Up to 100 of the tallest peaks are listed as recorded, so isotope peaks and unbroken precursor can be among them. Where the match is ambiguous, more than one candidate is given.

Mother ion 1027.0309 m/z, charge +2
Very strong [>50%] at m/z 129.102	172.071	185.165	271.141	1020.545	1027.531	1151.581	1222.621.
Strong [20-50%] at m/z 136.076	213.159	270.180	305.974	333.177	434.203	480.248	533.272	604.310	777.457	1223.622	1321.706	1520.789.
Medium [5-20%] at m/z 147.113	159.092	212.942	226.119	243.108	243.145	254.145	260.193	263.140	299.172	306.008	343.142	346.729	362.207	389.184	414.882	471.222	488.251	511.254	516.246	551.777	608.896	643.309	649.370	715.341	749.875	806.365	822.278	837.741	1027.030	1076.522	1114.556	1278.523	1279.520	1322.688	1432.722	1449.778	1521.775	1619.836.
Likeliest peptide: GNVYVAQVAMGADKNQFIK
Conf.: 99%
Modified residues: none
Elemental formula: C91H145N25O27S
Precursor error: +0.5 ppm
Cleavages seen: 13 of 18
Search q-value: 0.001
Protein match: Pyruvate:ferredoxin oxidoreductase (pfo, Q183B6)
Residues: 1044-1062
Taxon: Clostridioides difficile
Residues whose order the peaks leave open: G1-N2, G11-D13, N15-F17
Marked peaks:
y1	147.11
y2	260.19
y5	649.37
y6	777.46
y9	1020.55
y10	1151.58
y11	1222.62
y12	1321.71
y13	1449.78
y14	1520.79
y15	1619.84
b2	172.07
b3	271.14
b4	434.20
b5	533.27
b6	604.31
y1-H2O	129.10
y13-NH3	1432.72
b5-NH3	516.25
b7-NH3	715.34
a3	243.15
parent(2+)	1027.03
internal NQ	243.11
internal VY	263.14
internal VAQ	299.17
internal VYV	362.21
imm Y	136.08
y11+i	1223.62

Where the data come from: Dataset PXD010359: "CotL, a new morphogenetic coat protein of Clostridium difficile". Species of origin: Clostridioides difficile 630. Conditions of this sample: strain: 630; material: spores; extract: total spore proteins, urea 8 M. Digestion: trypsin. Spectra were acquired by HCD fragmentation; the instrument was Q Exactive HF.